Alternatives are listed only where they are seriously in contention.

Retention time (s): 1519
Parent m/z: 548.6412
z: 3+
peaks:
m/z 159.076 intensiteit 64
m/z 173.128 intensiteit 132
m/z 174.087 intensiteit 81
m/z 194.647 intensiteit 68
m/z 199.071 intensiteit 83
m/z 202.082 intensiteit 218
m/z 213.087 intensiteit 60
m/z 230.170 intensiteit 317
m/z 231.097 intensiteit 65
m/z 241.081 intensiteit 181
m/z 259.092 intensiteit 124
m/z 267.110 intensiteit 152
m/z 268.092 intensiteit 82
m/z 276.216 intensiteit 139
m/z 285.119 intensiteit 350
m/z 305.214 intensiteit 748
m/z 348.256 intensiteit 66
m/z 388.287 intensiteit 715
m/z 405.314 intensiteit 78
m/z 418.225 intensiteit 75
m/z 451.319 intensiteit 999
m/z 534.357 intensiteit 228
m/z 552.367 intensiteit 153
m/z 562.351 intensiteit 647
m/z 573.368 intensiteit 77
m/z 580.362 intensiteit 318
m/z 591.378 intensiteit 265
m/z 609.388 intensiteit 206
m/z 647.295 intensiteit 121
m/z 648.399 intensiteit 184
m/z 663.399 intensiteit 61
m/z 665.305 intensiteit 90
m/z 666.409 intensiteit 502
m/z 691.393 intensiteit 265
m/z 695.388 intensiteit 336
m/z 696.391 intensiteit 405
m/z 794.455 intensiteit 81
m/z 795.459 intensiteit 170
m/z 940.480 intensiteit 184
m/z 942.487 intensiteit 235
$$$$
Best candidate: K(tmtpro)EEESAGGTK(tmtpro), probability 95%
Modifications: a TMTpro tag on K1 and a TMTpro tag on K10
Formula: C57[13C]14H120N14[15N]4O25
Calculated monoisotopic mass: 1642.9023 Da
Intensity explained: 46%
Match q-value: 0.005
Protein match: NEDD8-conjugating enzyme Ubc12 (Ube2m, P61082)
Protein's organism: Mus musculus
Observed mass: 1642.902 Da
Stretches of unproven order: K1-E2, E4-A6
Identified fragments:
305.214,cleaved tag
405.314,a1
451.319,y1
534.357,a2
552.367,y2
562.351,b2
591.378,y3-18
609.388,y3
648.399,y4-18
663.399,a3
666.409,y4
691.393,b3

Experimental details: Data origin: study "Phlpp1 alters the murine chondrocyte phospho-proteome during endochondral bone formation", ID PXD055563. Source species: Mus musculus. The proteins were cleaved with trypsin. What were the spectra measured on? Orbitrap Fusion Lumos.